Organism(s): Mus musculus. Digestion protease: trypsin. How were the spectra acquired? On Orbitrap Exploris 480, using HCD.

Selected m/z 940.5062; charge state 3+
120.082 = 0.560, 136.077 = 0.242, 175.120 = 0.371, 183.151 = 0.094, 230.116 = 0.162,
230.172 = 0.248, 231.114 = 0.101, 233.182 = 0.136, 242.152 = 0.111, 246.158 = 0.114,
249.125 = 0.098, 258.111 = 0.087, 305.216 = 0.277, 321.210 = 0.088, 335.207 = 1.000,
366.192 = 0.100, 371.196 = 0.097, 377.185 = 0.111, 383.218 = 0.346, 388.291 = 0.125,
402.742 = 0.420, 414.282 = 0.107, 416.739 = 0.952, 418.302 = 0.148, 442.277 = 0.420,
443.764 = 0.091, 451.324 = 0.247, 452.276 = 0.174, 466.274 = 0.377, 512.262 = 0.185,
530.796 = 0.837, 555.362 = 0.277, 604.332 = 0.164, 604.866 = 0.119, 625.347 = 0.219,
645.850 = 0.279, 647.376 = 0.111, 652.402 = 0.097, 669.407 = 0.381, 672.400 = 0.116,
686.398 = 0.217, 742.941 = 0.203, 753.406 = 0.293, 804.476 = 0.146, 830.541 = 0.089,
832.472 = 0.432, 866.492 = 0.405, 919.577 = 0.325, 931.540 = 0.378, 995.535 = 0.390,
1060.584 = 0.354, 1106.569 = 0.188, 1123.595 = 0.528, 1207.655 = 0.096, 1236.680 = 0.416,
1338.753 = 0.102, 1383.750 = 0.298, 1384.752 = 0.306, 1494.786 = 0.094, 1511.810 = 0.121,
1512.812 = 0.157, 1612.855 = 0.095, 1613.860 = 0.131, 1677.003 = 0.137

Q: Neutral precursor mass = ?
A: 2818.497 Da, found by subtracting 1.00728 from the m/z and multiplying the difference by 3.

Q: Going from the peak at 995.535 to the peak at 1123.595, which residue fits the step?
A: The gap is 128.060, which matches glutamine (Q), residue mass 128.059.

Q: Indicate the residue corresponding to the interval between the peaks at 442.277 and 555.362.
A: The gap comes to 113.085. The residue that fits is leucine or isoleucine (L/I), residue mass 113.084.

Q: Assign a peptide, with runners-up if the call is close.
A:
1. [+304.2071]-HLNYVEFTQFLQELQLEHAR - very strong, 99%

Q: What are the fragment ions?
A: {"immonium F": 120.082, "immonium Y": 136.077, "y1": 175.120, "int. TQ": 230.116, "int. FT-H2O": 231.114, "int. LQ": 242.152, "y2": 246.158, "int. FT": 249.125, "int. QE": 258.111, "intact tag": 305.216, "b3²⁺": 335.207, "y3-NH3": 366.192, "int. LQE": 371.196, "int. NYV": 377.185, "y3": 383.218, "a1": 414.282, "b4²⁺": 416.739, "b1": 442.277, "b5²⁺": 466.274, "y4": 512.262, "b6²⁺": 530.796, "b2": 555.362, "b7²⁺": 604.332, "y5": 625.347, "b8-H2O²⁺": 645.850, "b3": 669.407, "y6": 753.406, "a4": 804.476, "b4": 832.472, "y7": 866.492, "b5": 931.540, "y8": 995.535, "b6": 1060.584, "y9-NH3": 1106.569, "y9": 1123.595, "b7": 1207.655, "y10": 1236.680, "y11": 1383.750, "y11 M+1": 1384.752, "y12-NH3": 1494.786, "y12": 1511.810, "y12 M+1": 1512.812, "y13": 1612.855, "y13 M+1": 1613.860}

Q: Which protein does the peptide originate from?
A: Electrogenic aspartate/glutamate antiporter SLC25A12, mitochondrial (Slc25a12, Q8BH59), residues 144 to 163.